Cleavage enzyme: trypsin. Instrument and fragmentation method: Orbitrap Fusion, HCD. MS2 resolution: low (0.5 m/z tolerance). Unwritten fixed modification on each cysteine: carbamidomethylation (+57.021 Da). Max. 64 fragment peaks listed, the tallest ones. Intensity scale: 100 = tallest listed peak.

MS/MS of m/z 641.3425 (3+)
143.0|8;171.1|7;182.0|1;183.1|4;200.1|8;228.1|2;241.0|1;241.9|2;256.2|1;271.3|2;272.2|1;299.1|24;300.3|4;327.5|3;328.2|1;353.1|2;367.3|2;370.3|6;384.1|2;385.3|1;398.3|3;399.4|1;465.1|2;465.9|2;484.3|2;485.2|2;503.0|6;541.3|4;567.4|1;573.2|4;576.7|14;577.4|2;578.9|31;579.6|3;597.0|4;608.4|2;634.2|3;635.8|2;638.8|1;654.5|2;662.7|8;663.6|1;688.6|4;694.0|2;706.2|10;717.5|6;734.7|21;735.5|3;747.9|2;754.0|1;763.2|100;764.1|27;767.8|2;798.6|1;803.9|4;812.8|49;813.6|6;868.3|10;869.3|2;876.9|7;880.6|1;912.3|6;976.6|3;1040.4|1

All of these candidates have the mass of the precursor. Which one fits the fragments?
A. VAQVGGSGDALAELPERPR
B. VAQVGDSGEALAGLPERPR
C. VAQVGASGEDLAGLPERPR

A. Matched b and y fragment ions: 19 for A, 13 for B and 13 for C.

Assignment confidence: confident
Peak assignments: 143.0 (a2), 171.1 (b2), 200.1 (b4 2+), 271.3 (a3), 299.1 (b3), 398.3 (b4), 576.7 (y10 2+), 634.2 (y11 2+), 654.5 (y5), 706.2 (y13 2+), 734.7 (y14 2+), 763.2 (y15 2+), 812.8 (y16 2+), 868.3 (y17-NH3 2+)